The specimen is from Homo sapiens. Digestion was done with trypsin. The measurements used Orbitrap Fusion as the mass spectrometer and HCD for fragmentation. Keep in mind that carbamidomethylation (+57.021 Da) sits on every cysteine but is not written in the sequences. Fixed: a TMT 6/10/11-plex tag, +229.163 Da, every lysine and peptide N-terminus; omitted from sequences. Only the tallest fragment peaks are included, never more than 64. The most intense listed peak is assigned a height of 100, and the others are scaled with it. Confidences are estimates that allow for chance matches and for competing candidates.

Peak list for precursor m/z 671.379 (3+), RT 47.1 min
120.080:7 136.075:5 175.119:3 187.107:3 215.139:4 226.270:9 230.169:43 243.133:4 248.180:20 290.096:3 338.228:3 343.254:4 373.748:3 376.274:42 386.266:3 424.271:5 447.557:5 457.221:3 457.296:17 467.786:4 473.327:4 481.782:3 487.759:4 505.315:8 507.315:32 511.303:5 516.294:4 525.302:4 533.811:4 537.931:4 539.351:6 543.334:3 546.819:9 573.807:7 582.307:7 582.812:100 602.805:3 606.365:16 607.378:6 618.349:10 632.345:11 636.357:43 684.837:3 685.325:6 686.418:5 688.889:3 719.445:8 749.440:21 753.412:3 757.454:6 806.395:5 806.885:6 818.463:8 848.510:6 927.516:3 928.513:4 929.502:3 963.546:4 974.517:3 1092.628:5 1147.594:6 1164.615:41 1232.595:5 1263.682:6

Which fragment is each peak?
376.27 = y_1 +K; 507.32 = y_2 +M; 636.36 = y_3 +E; 749.44 = y_4 +I; 848.51 = y_5 +V; 963.55 = y_6 +D; 386.27 = b_1 +R; 481.78 = b_7(2+); 525.30 = b_8(2+) +S; 1164.62 = b_9 +D; 582.81 = b_9(2+); 1263.68 = b_10 +V; 632.35 = b_10(2+); 688.89 = b_11(2+) +I; 753.41 = b_12(2+) +E; 618.35 = y_3-18; 539.35 = b_3-17; 686.42 = b_4-17; 757.45 = b_5-17; 516.29 = b_8-18(2+); 1147.59 = b_9-17; 573.81 = b_9-18(2+); 215.14 = IE-28 internal; 243.13 = IE internal; 290.10 = SSD internal; 120.08 = imm(F); 230.17 = whole tag

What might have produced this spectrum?
RLGFATSSDVIEMK (confident)

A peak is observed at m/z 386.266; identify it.
m/z 386.266 corresponds to b_1, i.e. the first residue (R), charge 1+.

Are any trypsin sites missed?
It contains 1, located after R1.

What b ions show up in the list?
b1, b7, b8, b9, b10, b11 and b12.